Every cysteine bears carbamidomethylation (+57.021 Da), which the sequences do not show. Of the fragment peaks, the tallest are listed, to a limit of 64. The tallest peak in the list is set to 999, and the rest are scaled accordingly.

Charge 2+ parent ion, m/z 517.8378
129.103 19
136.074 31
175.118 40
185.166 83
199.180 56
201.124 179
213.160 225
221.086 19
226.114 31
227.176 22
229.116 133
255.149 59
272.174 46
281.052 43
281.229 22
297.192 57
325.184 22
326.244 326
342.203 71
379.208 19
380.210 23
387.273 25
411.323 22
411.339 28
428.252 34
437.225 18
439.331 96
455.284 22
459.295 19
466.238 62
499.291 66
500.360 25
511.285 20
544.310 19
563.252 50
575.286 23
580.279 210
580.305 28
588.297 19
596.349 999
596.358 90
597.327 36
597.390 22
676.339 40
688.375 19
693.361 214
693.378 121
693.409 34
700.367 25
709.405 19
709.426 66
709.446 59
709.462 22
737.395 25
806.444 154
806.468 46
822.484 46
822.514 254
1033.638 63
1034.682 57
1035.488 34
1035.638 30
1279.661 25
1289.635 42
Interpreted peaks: y1 at 175.118 | a2 at 185.166 | int(LI-28) at 199.180 | b2 at 213.160 | int(LI) at 227.176 | y2-17 at 255.149 | y2 at 272.174 | int(PAGV) at 325.184 | b3 at 326.244 | b4 at 439.331 | y5 at 499.291 | y6 at 596.349 | y7 at 709.426 | y8 at 822.514
Putative peptide: LVLIPAGVPR
Chance of being right: 99%
Other candidates: none
Modifications: none | Elemental formula: C49H87N13O11 | Calculated monoisotopic mass: 1033.6648 Da | Bond coverage: 6 of 9 | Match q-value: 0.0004 | Neutral mass: 1033.661 Da

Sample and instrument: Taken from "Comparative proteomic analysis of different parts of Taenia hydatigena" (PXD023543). The origin of the sample is Taenia hydatigena. The peptides come from proteins digested with trypsin. Spectra from TripleTOF 5600.